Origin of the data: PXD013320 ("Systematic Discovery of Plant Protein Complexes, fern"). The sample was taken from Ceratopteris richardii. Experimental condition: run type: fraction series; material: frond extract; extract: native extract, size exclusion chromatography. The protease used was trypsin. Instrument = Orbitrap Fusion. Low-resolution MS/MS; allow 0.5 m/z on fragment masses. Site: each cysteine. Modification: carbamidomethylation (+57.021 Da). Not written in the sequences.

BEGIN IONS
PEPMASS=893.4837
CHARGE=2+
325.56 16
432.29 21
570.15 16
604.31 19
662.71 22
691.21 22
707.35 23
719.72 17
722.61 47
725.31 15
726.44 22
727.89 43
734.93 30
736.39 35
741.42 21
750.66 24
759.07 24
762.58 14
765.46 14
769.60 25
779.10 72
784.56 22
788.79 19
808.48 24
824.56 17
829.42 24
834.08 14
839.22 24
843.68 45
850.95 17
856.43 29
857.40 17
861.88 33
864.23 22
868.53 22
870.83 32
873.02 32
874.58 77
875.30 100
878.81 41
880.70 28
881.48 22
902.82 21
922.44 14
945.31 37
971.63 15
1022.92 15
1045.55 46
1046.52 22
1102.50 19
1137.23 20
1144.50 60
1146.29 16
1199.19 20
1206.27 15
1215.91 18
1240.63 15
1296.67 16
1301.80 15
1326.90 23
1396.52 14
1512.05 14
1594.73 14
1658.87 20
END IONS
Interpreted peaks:
- 604.31: y5
- 741.42: b7
- 824.56: b8-H2O
- 829.42: y7-H2O
- 922.44: b9-NH3
- 1045.55: y9
- 1046.52: y9 isotope
- 1144.50: y10
- 1215.91: y11
Best candidate: VLQTEAVTPDKIESQK
Posterior probability: 90%
Modifications: none
Formula: C77H132N20O28
Calculated monoisotopic mass: 1784.9520 Da
Share of listed intensity explained: 14%
Backbone bonds with an ion: 4 of 15
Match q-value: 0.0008
Protein's organism: Ceratopteris richardii
Order taken from the database: V1-E5, T8-K11, I12-K16